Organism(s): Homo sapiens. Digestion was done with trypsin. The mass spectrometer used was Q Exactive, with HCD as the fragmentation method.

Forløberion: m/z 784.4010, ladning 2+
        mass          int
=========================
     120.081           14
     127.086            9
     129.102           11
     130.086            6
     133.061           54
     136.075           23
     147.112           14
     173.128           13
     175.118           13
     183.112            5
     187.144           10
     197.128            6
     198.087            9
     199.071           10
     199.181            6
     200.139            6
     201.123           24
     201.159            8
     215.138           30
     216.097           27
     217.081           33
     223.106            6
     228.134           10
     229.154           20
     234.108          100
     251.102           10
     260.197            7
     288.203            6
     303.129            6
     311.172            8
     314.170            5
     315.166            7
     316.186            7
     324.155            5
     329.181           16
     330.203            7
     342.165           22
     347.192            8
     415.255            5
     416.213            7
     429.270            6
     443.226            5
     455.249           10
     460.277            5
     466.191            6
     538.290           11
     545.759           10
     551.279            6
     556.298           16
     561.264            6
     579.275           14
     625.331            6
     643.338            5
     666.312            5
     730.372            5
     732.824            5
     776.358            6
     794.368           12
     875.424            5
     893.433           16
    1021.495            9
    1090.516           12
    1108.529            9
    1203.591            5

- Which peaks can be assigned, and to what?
  - y2, 234.108
- y1, 133.061
- y2-NH3, 217.081
- internal-IT, 215.138
- y2-H2O, 216.097
- internal-LS, 201.123
- Y immonium, 136.075
- b8, 893.433
- y3-H2O, 329.181
- b5, 579.275
- internal-LS-CO, 173.128
- b7, 794.368
- b10-H2O, 1090.516
- b2, 251.102
- internal-IT-CO, 187.144
- internal-QV, 228.134
- b9, 1021.495
- b10, 1108.529
- y3, 347.192
- internal-SQV, 315.166
- internal-SSQL, 416.213
- internal-QV-CO, 200.139
- b4, 466.191
- a2, 223.106
- internal-IT-H2O, 197.128
- b7-H2O, 776.358
- a5, 551.279
- b5-H2O, 561.264
- internal-SSQ, 303.129
- internal-SQVQ, 443.226
- b6, 666.312
- b11-H2O, 1203.591
- y4, 460.277
- internal-LS-H2O, 183.112
- internal-SLIT, 415.255
- b8-H2O, 875.424

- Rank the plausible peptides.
  YSSQLSQVQSLITN (prob. 0.99)

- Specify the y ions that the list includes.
  y1, y2, y3 and y4.